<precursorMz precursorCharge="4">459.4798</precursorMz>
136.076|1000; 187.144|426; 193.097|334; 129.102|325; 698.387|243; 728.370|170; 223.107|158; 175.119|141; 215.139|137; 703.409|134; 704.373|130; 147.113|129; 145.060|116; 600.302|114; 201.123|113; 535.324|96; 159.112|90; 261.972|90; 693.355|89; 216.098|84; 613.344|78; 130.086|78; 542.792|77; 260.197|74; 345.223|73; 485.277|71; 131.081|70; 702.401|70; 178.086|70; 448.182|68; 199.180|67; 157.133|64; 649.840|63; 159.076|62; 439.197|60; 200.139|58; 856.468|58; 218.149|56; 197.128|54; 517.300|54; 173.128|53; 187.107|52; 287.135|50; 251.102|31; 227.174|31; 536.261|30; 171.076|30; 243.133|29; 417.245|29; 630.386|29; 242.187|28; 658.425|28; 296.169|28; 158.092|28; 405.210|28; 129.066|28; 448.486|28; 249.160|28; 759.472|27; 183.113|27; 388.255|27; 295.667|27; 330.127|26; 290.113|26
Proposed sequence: YSGAASVDDLKDFYRK
Certainty: very strong, 99%
Modified residues: none; Monoisotopic mass: 1833.8897 Da; Bonds covered: 10 of 15; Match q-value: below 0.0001; Protein: Protein disulfide-isomerase (TRIADDRAFT_63251, B3RSE4); Stretches of unproven order: Y1-S2, G3-A5, F13-R15
Fragment annotation: 129.10 = y1-H2O, 130.09 = y1-NH3, 136.08 = immonium Y, 147.11 = y1, 216.10 = internal SGA, 223.11 = a2, 251.10 = b2, 287.14 = internal SGAA, 290.11 = b3-H2O, 330.13 = internal VDD, 485.28 = y7++, 542.79 = y8++, 600.30 = y9++, 613.34 = y4, 649.84 = y10++, 693.36 = y11++, 728.37 = y5, 856.47 = y6

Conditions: Species sampled: Trichoplax sp. H2. The protein sample was treated with trypsin for digestion. These are HCD spectra acquired on Q Exactive.